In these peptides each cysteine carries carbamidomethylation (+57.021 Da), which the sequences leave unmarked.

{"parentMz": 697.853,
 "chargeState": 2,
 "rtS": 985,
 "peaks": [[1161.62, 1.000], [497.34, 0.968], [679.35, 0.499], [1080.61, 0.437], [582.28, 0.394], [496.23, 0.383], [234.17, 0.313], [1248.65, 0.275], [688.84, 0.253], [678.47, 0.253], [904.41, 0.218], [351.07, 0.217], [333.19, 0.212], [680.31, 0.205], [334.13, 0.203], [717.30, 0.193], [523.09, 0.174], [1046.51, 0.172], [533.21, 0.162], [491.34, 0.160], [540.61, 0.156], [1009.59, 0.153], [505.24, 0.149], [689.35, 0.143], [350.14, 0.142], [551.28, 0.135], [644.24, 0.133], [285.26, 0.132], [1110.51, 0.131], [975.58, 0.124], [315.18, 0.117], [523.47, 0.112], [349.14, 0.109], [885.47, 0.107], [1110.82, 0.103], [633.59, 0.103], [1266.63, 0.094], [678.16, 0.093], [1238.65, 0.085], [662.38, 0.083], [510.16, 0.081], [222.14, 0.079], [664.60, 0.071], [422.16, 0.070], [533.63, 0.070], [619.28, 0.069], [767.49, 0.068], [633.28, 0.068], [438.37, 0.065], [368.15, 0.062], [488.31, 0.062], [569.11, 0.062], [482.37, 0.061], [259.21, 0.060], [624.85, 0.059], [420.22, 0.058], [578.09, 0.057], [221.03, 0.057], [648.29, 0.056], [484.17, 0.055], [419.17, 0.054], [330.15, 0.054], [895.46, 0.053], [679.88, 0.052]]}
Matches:
* GARPGAPAPEAADSK, probability 99%
PTMs: none
Formula: C58H95N19O21
Cleavages seen: 9 of 14
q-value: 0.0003
Source protein: Translocation protein SEC62 (AB1Y20_014822, A0AB34JYK9)
Protein positions: 12-26
Protein's organism: Prymnesium parvum
Residues the ladder does not order: G1-A2, P4-A6, P7-A8, P9-E10
Interpreted peaks: y2 234.17 | b3 285.26 | y3 349.14 | y4 420.22 | b5-NH3 422.16 | a6 482.37 | b11++ 488.31 | y5 491.34 | b6 510.16 | b8 678.47 | precursor-H2O++ 688.84 | y7 717.30 | y9 885.47 | b10 904.41 | b11 975.58 | b12 1046.51 | y12 1110.51 | b13 1161.62 | b14 1248.65 | y13 1266.63

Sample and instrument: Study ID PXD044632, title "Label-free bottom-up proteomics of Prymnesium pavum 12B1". Source organism: Prymnesium parvum. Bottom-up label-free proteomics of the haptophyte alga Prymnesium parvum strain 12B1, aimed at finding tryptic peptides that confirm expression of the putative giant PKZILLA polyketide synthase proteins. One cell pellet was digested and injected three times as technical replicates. Recorded for this sample: strain: 12B1; material: lyophilized cell pellet; extract: tryptic peptides (urea/SDS lysate). The proteins had been digested by trypsin. Measured on Orbitrap Fusion (CID). Fragments were measured at unit resolution, so match them within 0.5 m/z.